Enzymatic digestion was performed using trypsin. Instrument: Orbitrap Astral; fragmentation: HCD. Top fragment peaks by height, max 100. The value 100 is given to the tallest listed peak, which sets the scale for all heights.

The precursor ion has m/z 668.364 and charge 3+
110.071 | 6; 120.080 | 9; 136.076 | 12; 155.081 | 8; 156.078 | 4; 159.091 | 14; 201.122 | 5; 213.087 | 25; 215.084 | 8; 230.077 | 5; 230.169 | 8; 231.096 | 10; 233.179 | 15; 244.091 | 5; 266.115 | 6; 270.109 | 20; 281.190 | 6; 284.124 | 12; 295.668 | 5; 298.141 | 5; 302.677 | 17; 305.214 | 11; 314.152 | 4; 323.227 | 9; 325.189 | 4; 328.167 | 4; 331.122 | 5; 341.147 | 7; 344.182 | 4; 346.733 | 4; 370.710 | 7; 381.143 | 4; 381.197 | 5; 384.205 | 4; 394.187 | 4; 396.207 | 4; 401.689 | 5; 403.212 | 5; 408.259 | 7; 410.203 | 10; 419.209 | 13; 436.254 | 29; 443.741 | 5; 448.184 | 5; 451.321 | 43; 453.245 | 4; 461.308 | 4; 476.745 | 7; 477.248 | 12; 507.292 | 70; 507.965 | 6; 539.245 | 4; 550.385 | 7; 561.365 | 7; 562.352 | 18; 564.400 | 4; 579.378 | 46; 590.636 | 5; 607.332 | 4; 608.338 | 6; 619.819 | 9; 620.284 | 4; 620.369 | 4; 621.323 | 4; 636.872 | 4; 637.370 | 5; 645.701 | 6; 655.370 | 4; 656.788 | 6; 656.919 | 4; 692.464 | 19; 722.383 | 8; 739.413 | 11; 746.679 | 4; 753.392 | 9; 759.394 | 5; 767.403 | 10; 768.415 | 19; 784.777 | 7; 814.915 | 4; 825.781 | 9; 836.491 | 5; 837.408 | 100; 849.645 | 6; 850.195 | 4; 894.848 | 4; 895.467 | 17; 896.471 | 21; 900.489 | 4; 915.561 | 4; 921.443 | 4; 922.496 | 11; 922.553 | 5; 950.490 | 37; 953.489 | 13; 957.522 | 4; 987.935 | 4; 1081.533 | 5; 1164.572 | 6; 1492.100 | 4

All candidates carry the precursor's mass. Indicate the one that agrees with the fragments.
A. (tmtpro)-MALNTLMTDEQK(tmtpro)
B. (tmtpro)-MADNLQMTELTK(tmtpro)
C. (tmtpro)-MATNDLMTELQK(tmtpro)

Chosen: C ((tmtpro)-MATNDLMTELQK(tmtpro)).

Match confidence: 99%
Assignments: 451.321 [y1], 579.378 [y2], 692.464 [y3], 346.733 [y3++], 922.553 [y5], 436.254 [b1], 507.292 [b2], 608.338 [b3], 722.383 [b4], 837.408 [b5], 950.490 [b6], 1081.533 [b7], 561.365 [y2-H2O], 562.352 [y2-NH3], 1164.572 [b8-H2O], 408.259 [a1], 922.496 [a6], 331.122 [internal TND], 344.182 [internal TEL], 305.214 [tag ion]